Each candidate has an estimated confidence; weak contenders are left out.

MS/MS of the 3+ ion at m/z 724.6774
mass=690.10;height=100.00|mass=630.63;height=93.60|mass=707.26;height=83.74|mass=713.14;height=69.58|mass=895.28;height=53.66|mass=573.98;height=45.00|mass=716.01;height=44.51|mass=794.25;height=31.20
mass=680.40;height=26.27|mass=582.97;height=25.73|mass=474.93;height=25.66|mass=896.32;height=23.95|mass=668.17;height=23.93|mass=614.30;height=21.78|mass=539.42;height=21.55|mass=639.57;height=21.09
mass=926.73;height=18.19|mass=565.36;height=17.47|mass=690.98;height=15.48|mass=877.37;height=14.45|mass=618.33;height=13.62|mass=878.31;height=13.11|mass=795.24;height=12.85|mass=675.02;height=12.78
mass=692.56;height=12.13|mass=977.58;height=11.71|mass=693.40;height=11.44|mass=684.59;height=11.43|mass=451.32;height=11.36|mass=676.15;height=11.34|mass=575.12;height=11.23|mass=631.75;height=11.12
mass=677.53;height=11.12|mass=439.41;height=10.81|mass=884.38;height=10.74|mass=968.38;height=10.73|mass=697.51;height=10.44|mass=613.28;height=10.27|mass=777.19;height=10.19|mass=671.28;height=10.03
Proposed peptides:
- [TMTpro]-SGLSDLAESLTNDN[Deamidated]ETNS (prob. 0.50)
- [TMTpro]-SGLSDLAESLTNDNETN[Deamidated]S (prob. 0.20)
- [TMTpro]-SGLSDLAESLTN[Deamidated]DNETNS (prob. 0.15)
These differ only in where the modification sits.
From protein: THO complex subunit 1 (THOC1, Q96FV9)
Location: 640-657
Taxon: Homo sapiens
Measured neutral mass: 2171.010 Da
Ion assignments for the leading candidate: 565.36 is y5; 680.40 is y6; 794.25 is y7; 895.28 is y8; 582.97 is b9^2; 639.57 is b10^2; 690.10 is b11^2; 926.73 is b15^2; 777.19 is y7-17; 573.98 is b9-18^2; 630.63 is b10-18^2; 877.37 is b6 or y8-18; 795.24 is y7 M+1; 896.32 is y8 M+1

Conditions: Organism of origin: Homo sapiens. Sample details: strain: neuroblastoma cell line expressing inducible ALK-BirA*; material: cells; extract: streptavidin pull-down of biotinylated proteins. Enzyme: trypsin. The instrument in this experiment was Orbitrap Fusion Lumos; ions were fragmented by CID. Expect fragment mass errors of up to 0.5 m/z.